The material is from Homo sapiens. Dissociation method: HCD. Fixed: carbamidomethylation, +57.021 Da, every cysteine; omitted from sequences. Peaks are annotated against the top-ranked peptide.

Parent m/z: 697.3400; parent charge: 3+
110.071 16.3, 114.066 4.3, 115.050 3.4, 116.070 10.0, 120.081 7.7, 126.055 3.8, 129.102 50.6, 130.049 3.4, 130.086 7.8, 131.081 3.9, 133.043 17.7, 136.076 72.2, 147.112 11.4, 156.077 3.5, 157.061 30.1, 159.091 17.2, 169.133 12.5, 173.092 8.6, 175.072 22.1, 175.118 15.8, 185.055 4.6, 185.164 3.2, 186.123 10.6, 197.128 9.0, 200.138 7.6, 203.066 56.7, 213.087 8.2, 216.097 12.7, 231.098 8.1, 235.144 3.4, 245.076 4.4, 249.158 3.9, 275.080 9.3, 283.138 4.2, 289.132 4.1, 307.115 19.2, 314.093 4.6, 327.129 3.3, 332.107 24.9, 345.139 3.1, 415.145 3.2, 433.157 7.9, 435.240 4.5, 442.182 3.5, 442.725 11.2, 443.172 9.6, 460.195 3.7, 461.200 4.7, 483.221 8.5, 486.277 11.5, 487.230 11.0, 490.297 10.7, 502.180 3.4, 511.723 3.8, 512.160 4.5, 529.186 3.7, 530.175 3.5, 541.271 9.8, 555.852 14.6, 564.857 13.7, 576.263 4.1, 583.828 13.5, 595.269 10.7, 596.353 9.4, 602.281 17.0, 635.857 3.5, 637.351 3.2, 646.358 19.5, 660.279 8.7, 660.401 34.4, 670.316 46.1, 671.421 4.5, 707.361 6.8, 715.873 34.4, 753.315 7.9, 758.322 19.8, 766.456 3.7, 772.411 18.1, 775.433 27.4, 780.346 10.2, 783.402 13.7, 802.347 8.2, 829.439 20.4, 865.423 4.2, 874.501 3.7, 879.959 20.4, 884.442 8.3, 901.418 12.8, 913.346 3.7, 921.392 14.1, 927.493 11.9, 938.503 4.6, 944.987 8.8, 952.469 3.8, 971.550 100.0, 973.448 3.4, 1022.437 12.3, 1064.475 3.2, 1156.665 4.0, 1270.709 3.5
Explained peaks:
m/z 175.12: y1 +R
m/z 490.30: y4 +TTL
m/z 660.40: y6 +GL
m/z 775.43: y7 +D
m/z 874.50: y8 +V
m/z 971.55: y9 +P
m/z 486.28: y9^2
m/z 1156.67: y11 +GK
m/z 1270.71: y12 +N
m/z 635.86: y12^2
m/z 715.87: y13^2 +C
m/z 772.41: y14^2 +I
m/z 829.44: y15^2 +N
m/z 879.96: y16^2 +T
m/z 203.07: b2 +SD
m/z 332.11: b3 +E
m/z 433.16: b4 +T
m/z 660.28: b6 +NI
m/z 186.12: y3-18^2
m/z 707.36: y13-17^2
m/z 185.06: b2-18
m/z 415.15: b4-18
m/z 529.19: b5-18
m/z 530.18: b5-17
m/z 175.07: a2
m/z 327.13: internal ETN-18
m/z 345.14: internal ETN
m/z 460.20: internal CNGK
m/z 133.04: immonium C(cam)
Top hit: SDETNICNGKPVDGLTTLR (prob. 90%)
Modifications: only the fixed ones | Molecular formula: C85H144N26O33S | Precursor mass error: -6.1 ppm | Explained intensity: 39% | Protein: Proteoglycan 4 (PRG4, Q92954) | Position in protein: 1140-1158 | Residues whose order the peaks leave open: S1-D2, G9-K10, G14-L15, T16-L18